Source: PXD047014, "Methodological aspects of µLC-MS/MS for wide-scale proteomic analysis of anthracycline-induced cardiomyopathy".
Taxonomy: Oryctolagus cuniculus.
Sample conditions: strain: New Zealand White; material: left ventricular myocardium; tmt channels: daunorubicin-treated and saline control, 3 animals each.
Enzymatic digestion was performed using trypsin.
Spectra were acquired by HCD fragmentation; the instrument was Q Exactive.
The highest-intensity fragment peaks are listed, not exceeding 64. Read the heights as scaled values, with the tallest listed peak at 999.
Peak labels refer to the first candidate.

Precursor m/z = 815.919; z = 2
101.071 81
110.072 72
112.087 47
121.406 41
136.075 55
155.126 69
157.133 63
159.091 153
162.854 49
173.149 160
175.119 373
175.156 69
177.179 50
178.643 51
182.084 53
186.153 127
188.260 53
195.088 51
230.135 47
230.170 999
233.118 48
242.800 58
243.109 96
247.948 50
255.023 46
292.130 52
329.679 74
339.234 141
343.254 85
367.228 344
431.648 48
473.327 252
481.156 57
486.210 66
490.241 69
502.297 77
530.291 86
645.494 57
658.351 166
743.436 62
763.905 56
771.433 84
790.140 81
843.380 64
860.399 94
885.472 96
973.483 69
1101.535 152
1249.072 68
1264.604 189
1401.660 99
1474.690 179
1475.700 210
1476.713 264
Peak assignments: 101.07 = Q immonium | 110.07 = H immonium | 112.09 = R-NH3 immonium | 136.08 = Y immonium | 159.09 = W immonium | 175.12 = y1 | 230.17 = tag ion | 339.23 = a1 | 367.23 = b1 | 490.24 = y3 | 502.30 = a2 | 530.29 = b2 | 658.35 = b3 | 743.44 = a4 | 771.43 = b4 | 843.38 = y6-NH3 | 860.40 = y6 | 885.47 = b5 | 973.48 = y7 | 1101.54 = y8 | 1264.60 = y9
Potential peptides: {"[TMT6plex]-HYQINQQWER": 0.99}
Monoisotopic mass: 1629.8215 Da
Intensity explained: 55%
Species: Oryctolagus cuniculus
Order taken from the database: W8-E9